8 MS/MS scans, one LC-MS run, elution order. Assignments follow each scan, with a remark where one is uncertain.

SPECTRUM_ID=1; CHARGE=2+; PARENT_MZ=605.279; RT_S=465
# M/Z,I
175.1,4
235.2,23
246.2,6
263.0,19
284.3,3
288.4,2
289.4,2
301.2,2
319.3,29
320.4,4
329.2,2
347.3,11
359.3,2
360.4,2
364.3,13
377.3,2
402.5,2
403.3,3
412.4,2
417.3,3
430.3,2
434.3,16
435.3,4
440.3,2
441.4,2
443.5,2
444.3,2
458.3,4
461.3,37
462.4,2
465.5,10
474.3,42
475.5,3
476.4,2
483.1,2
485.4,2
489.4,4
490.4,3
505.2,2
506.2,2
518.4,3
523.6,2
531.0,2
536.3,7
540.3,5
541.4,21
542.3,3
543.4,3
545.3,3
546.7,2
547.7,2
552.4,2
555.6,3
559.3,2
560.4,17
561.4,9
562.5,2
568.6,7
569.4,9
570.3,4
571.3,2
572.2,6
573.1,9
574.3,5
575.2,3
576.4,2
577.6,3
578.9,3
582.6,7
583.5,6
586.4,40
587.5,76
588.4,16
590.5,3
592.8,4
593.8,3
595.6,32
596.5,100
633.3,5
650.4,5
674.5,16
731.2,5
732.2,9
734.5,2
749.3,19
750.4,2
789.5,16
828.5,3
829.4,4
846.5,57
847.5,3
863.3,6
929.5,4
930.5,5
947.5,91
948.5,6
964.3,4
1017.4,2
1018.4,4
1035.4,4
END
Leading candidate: M[+31.9898]VTGDNVNTAR
Probability: 85%
Modifications: dioxidation on M1
Cleavages seen: 9 of 10
Measured neutral mass: 1208.543 Da
Peak labels:
m/z 596.5: prec-H2O²⁺
m/z 947.5: y9
m/z 846.5: y8
m/z 474.3: y9²⁺
m/z 461.3: y4
m/z 235.2: a2
m/z 749.3: b7
m/z 560.4: y5
m/z 674.5: y6
m/z 789.5: y7
m/z 364.3: b3
m/z 347.3: y3
m/z 465.5: y9-H2O²⁺
m/z 536.3: b5
m/z 948.5: y9+i
m/z 246.2: y2
m/z 930.5: y9-NH3
m/z 650.4: b6
m/z 633.3: b6-NH3
m/z 175.1: y1
m/z 828.5: y8-H2O
m/z 847.5: y8+i
m/z 403.3: b4-H2O
m/z 462.4: y4+i
m/z 750.4: b7+i

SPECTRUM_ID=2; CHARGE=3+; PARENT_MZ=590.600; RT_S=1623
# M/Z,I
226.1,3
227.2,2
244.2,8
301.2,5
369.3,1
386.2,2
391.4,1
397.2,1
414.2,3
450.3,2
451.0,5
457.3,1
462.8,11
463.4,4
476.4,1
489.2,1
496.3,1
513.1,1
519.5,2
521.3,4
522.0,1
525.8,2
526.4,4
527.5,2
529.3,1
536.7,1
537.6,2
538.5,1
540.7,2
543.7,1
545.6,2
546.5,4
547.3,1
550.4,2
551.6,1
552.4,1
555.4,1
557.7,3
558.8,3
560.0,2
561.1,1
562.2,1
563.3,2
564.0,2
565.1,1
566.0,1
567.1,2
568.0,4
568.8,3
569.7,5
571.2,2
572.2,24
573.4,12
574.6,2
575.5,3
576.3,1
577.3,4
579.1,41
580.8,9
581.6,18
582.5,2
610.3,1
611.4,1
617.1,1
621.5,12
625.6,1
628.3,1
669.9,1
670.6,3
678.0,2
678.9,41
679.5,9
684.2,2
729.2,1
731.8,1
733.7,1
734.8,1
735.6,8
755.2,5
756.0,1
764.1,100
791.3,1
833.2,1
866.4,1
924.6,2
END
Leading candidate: DQGLDVTKDNM[+31.9898]AM[+15.9949]QR
Probability: 90%
Modifications: dioxidation on M11 and oxidation on M13
Cleavages seen: 6 of 14
Measured neutral mass: 1768.778 Da
Peak labels:
m/z 764.1: y13²⁺
m/z 678.9: y11²⁺
m/z 572.2: y9²⁺
m/z 621.5: y10²⁺
m/z 735.6: y12²⁺
m/z 244.2: b2
m/z 301.2: b3
m/z 414.2: b4
m/z 450.3: y3

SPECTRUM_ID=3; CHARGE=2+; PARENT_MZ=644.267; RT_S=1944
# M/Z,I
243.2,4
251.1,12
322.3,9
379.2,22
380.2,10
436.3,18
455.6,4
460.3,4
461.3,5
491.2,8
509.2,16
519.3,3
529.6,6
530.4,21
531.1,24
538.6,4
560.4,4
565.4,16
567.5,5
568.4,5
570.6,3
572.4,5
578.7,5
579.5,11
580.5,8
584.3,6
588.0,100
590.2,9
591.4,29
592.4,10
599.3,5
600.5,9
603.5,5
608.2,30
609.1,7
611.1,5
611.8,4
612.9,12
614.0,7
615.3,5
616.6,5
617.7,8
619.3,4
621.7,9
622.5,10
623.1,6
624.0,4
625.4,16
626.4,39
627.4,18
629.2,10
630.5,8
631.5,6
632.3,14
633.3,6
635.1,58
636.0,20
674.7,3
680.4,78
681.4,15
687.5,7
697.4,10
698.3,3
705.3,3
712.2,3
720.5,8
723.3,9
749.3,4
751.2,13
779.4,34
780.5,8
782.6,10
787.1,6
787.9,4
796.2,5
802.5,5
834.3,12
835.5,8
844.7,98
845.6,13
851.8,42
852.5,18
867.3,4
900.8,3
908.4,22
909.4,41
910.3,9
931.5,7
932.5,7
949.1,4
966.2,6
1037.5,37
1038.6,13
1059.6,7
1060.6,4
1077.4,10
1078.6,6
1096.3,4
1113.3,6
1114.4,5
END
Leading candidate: SM[+31.9898]EEVDENFR
Probability: 90%
Modifications: dioxidation on M2
Cleavages seen: 7 of 9
Measured neutral mass: 1286.519 Da
Peak labels:
m/z 680.4: y5
m/z 635.1: prec-H2O²⁺
m/z 1037.5: y8
m/z 779.4: y6
m/z 608.2: b5
m/z 908.4: y7
m/z 436.3: y3
m/z 565.4: y4
m/z 509.2: b4
m/z 681.4: y5+i
m/z 1038.6: y8+i
m/z 834.3: b7-H2O
m/z 251.1: b2
m/z 590.2: b5-H2O
m/z 723.3: b6
m/z 322.3: y2
m/z 780.5: y6+i
m/z 491.2: b4-H2O
m/z 609.1: b5+i
m/z 1096.3: b9-NH3
m/z 705.3: b6-H2O
m/z 519.3: y8²⁺

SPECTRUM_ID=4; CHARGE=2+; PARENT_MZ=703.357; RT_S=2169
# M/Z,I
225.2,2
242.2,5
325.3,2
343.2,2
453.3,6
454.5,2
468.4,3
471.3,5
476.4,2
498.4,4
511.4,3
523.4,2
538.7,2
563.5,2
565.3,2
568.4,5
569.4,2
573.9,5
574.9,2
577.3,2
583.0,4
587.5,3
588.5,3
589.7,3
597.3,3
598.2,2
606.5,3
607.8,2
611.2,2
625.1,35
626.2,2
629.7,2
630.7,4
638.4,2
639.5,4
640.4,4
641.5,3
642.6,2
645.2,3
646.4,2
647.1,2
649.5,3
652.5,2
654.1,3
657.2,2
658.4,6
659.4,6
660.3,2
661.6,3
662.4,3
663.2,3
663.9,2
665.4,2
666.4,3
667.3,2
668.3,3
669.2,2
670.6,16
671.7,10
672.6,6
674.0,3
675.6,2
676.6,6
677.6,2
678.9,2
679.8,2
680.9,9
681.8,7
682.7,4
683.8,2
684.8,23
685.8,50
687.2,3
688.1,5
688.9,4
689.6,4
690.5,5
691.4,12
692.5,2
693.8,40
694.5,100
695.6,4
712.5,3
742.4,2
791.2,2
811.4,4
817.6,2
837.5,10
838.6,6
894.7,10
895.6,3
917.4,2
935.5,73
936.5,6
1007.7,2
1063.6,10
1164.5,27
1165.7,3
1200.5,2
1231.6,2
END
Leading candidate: IQTQPGW[+31.9898]SSTLR
Probability: 60%
Measured neutral mass: 1404.699 Da
Peak labels:
m/z 694.5: prec-H2O²⁺
m/z 935.5: y8
m/z 1164.5: y10
m/z 1063.6: y9
m/z 453.3: b4-H2O
m/z 936.5: y8+i
m/z 471.3: b4
m/z 568.4: b5
m/z 242.2: b2
m/z 1165.7: y10+i
m/z 917.4: y8-H2O
m/z 563.5: y5
m/z 343.2: b3
m/z 569.4: b5+i
m/z 225.2: b2-NH3
m/z 325.3: b3-H2O
m/z 454.5: b4-H2O+i

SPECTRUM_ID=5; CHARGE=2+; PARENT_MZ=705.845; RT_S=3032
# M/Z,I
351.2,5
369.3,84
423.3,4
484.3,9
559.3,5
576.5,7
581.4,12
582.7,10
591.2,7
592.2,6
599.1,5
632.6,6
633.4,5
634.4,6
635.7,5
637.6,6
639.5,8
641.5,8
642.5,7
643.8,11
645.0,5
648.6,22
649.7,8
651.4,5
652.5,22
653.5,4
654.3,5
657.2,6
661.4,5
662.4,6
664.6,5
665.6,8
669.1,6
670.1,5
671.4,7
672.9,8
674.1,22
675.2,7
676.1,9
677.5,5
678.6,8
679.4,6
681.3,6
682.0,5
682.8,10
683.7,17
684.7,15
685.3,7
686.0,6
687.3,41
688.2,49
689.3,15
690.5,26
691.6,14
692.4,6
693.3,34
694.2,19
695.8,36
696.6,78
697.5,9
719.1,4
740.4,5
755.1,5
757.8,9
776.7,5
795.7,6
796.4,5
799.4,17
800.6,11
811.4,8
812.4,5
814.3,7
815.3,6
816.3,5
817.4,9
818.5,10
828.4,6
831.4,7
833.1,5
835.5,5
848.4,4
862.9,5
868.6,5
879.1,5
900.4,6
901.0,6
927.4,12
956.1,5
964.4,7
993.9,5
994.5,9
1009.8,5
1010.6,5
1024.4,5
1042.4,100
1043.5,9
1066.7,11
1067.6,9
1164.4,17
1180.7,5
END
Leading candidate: FVGLM[+31.9898]SM[+15.9949]IDPPR
Probability: 90%
Modifications: dioxidation on M5 and oxidation on M7
Cleavages seen: 5 of 11
Measured neutral mass: 1409.675 Da
Peak labels:
m/z 1042.4: b9
m/z 369.3: y3
m/z 696.6: prec-H2O²⁺
m/z 1164.4: y10
m/z 927.4: b8
m/z 582.7: y10²⁺
m/z 994.5: y8
m/z 1043.5: b9+i
m/z 484.3: y4
m/z 831.4: y7
m/z 796.4: b7-H2O
m/z 1024.4: b9-H2O
m/z 351.2: y3-H2O

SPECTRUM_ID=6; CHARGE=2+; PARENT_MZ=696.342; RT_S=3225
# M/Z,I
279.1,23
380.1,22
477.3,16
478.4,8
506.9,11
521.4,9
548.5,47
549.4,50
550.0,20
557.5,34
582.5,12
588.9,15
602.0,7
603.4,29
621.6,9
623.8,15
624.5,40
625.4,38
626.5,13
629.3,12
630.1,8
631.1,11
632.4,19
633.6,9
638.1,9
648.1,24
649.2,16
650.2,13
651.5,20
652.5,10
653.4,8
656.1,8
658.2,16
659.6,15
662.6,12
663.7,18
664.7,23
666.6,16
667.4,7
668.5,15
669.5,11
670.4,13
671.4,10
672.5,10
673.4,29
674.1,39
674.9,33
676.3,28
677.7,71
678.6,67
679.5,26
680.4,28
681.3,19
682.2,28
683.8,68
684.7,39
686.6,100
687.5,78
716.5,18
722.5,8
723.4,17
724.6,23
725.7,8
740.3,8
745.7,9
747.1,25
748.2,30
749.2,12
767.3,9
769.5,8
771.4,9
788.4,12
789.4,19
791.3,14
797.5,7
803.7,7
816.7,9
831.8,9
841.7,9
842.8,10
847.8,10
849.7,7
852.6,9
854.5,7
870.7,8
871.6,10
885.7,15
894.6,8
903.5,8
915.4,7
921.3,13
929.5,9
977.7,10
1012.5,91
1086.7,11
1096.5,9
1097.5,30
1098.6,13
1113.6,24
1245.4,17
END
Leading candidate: DM[+31.9898]TPAQIDEVLK
Probability: 90%
Modifications: dioxidation on M2
Cleavages seen: 5 of 11
Measured neutral mass: 1390.669 Da
Peak labels:
m/z 1012.5: y9
m/z 548.5: b5 or y10-H2O²⁺
m/z 557.5: y10²⁺
m/z 603.4: y5
m/z 676.3: b6
m/z 1113.6: y10
m/z 279.1: b2
m/z 380.1: b3
m/z 789.4: b7
m/z 716.5: y6
m/z 477.3: b4
m/z 658.2: b6-H2O
m/z 506.9: y9²⁺
m/z 771.4: b7-H2O
m/z 915.4: y8

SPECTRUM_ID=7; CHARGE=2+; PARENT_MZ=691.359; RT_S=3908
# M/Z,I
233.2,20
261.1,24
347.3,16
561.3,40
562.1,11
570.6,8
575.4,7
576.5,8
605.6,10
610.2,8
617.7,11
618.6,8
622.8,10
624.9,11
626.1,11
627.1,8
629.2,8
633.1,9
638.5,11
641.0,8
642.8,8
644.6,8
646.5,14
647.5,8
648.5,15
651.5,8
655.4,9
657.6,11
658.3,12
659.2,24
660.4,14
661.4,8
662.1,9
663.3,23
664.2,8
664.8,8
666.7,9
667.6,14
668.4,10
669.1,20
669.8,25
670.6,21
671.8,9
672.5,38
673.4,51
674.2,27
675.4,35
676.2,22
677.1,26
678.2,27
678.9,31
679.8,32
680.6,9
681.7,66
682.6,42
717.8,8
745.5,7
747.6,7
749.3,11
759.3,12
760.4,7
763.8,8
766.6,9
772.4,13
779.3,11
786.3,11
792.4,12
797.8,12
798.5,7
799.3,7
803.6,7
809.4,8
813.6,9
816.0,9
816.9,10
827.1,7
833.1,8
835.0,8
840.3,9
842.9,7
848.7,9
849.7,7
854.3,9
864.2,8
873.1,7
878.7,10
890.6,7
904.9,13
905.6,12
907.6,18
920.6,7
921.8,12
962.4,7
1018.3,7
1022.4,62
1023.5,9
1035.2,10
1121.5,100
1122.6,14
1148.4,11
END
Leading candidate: FIVDDNW[+31.9898]IISK
Probability: 85%
Modifications: dioxidation on W7
Cleavages seen: 7 of 10
Measured neutral mass: 1380.703 Da
Peak labels:
m/z 1121.5: y9
m/z 1022.4: y8
m/z 561.3: y9²⁺
m/z 678.2: y5
m/z 261.1: b2
m/z 233.2: a2
m/z 907.6: y7
m/z 347.3: y3
m/z 1122.6: y9+i
m/z 792.4: y6
m/z 1148.4: b9
m/z 1023.5: y8+i
m/z 1018.3: b8-NH3

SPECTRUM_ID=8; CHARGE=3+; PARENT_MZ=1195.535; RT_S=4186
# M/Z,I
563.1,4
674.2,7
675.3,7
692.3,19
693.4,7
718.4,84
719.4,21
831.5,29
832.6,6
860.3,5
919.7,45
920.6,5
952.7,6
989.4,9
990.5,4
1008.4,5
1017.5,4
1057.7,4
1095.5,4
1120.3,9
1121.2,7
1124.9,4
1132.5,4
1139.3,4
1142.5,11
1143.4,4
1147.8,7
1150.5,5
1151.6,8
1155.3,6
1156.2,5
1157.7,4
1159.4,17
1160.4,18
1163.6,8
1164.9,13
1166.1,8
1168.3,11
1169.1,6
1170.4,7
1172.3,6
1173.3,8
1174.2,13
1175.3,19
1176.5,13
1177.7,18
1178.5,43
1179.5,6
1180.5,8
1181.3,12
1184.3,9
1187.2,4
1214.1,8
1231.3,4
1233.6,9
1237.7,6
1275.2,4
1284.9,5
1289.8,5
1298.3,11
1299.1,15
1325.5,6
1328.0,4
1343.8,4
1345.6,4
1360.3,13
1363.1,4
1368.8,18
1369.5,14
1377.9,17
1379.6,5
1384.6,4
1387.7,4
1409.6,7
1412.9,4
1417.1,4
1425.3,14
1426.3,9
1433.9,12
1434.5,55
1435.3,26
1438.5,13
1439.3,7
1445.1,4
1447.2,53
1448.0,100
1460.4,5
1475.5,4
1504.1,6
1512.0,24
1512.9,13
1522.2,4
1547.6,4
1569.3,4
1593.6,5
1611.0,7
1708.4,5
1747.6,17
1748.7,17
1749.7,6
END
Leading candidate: TSNFLEPAEGLGEDSTVNM[+15.9949]DNNSESVIPQGAW[+31.9898]K
Probability: 35%
Measured neutral mass: 3583.583 Da
Peak labels:
m/z 718.4: y6
m/z 1434.5: b27²⁺
m/z 1447.2: y27²⁺
m/z 919.7: y16²⁺
m/z 831.5: y7
m/z 1512.0: y28²⁺
m/z 719.4: y6+i
m/z 692.3: b6
m/z 1368.8: b26-H2O²⁺
m/z 1748.7: b17+i
m/z 1747.6: b17
m/z 1159.4: b11
m/z 1377.9: b26²⁺
m/z 1299.1: y24²⁺
m/z 1425.3: b27-H2O²⁺
m/z 1142.5: b11-NH3
m/z 1120.3: y20²⁺
m/z 1233.6: y11
m/z 989.4: b9
m/z 693.4: b6+i
m/z 832.6: y7+i
m/z 860.3: b8
m/z 1547.6: b15
m/z 1143.4: b11-NH3+i
m/z 990.5: b9+i
m/z 1363.1: y25²⁺
m/z 1017.5: y9
m/z 1328.0: b25²⁺
m/z 1345.6: b13

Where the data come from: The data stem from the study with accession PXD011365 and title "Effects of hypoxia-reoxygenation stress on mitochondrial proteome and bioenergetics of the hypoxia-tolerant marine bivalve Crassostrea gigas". Sample: Magallana gigas. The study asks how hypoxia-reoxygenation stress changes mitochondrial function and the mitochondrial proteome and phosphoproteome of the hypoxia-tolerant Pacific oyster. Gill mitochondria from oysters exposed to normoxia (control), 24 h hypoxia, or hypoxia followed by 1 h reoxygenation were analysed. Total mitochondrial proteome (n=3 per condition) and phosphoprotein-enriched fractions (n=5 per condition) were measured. Recorded for this sample: material: gill mitochondria. Cleaved with trypsin. MS/MS fragmentation: CID. Fragment m/z values are accurate only to about 0.5.